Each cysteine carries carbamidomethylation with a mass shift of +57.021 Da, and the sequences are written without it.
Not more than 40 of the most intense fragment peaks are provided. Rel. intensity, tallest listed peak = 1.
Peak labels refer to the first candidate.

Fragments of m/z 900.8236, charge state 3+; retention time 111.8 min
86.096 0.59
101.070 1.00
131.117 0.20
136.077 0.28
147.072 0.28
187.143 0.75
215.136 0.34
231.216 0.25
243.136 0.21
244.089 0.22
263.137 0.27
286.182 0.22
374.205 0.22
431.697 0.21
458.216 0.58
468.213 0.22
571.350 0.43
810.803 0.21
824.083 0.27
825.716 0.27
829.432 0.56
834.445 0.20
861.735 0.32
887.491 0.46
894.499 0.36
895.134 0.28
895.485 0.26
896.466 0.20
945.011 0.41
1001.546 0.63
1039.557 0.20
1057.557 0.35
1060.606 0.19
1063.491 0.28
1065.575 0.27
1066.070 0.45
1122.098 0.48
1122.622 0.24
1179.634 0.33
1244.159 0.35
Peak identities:
571.350,y5
286.182,y5++
894.499,y7 +HW
887.491,y14++
945.011,y15++ +D
1001.546,y16++ +L
1065.575,y17++ +Q
1179.634,y19++ +DL
215.136,b2 +TL
187.143,a2
895.134,p-NH3+++
86.096,imm(L/I)
101.070,imm(Q)
136.077,imm(Y)
1066.070,y17++ isotope
Shortlist:
#1 TLQDLQLDYVDLYLIHWPVSIR | strong
Formula: C127H194N30O35 | Precursor mass error: +6.2 ppm | Intensity explained: 49% | Bond coverage: 8 of 21 | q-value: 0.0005 | Source protein: Aldo-keto reductase family 4 member C10 (L484_016980, W9QG57) | Residues: 98-119 | Precursor neutral mass: 2699.449 Da

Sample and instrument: The sample material stems from Morus alba. Experimental condition: material: suspension culture cells; extract: total protein, phenol extraction, tryptic digest; time: 72 h. Digestion: trypsin. These are CID spectra acquired on 6550 iFunnel Q-TOF LC/MS.